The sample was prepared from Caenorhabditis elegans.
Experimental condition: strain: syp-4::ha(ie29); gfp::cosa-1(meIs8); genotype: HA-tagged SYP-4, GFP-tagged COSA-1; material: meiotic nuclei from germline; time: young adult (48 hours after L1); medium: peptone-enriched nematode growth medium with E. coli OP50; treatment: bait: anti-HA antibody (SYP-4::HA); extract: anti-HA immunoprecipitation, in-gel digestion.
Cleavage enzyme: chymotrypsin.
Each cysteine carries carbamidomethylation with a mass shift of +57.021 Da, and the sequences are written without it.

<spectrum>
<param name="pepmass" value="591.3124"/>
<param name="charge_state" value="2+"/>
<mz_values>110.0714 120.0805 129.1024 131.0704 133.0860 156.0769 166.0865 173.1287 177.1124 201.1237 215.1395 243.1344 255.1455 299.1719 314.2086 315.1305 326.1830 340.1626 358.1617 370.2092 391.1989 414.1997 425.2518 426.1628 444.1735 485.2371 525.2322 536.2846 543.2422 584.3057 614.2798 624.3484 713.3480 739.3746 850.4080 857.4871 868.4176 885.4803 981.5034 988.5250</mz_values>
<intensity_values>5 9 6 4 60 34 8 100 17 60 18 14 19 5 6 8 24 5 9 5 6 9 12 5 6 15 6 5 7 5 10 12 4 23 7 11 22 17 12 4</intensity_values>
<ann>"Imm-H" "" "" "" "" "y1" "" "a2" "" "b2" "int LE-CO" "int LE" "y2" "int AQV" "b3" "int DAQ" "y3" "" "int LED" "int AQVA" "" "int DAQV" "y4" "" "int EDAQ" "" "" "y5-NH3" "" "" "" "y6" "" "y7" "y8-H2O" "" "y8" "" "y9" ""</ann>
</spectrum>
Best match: SLLEDAQVAVH
Estimated probability: 0.99
Chemical formula: C51H84N14O18; Intensity explained: 68%; Protein match: Proteasome subunit alpha type-1 (pas-6, O44156); Specificity: one end was not made by the enzyme